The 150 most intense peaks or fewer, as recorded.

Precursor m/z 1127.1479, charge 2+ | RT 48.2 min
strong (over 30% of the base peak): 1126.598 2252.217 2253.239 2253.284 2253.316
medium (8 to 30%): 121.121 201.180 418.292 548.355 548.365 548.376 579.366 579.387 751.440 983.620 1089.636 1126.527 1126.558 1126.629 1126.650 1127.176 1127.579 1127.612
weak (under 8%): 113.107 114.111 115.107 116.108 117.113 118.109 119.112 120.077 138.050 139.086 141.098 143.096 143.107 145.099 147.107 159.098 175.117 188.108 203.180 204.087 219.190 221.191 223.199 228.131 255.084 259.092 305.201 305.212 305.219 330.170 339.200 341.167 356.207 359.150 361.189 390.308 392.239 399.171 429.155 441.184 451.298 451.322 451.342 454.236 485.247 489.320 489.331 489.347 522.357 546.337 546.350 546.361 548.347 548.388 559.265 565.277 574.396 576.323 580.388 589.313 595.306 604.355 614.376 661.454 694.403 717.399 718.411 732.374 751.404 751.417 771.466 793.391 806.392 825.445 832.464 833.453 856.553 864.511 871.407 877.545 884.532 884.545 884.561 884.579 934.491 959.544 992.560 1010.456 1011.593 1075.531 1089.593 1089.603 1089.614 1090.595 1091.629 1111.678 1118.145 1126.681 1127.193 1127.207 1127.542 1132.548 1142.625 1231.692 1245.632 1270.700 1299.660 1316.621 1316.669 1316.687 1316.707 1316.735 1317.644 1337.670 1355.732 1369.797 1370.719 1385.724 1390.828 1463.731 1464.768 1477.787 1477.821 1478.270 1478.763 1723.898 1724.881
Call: [iTRAQ8plex]-LAGPQLVQMFIGDGAK[iTRAQ8plex]
P(correct): 0.90
Calculated monoisotopic mass: 2252.2812 Da
Mass error: +0.0 ppm
Explained intensity: 24%
Backbone bonds with an ion: 14 of 15
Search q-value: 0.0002
Stretches of unproven order: P4-Q5
What each peak is: tag reporter at 113.107, tag reporter at 114.111, tag reporter at 115.107, tag reporter at 116.108, tag reporter at 117.113, tag reporter at 118.109, tag reporter at 119.112, tag reporter at 121.121, whole tag at 305.212, a1+ at 390.308, b1+ at 418.292, y1+ at 451.322, b2+ at 489.331, y2+ at 522.357, b3+ at 546.350, y3+ at 579.387, y3+ isotope at 580.388, y4+ at 694.403, y5+ at 751.417, b5+ at 771.466, a6+ at 856.553, y6+ at 864.511, b6+ at 884.545, b7+ at 983.620, y7+ at 1011.593, b8+ at 1111.678, p-H2O++ at 1118.145, y8+ at 1142.625, y9+ at 1270.700, p+ at 2253.284

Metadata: This one is from Arachis hypogaea. Peptides were produced with trypsin as the protease. Instrument used: TripleTOF 5600.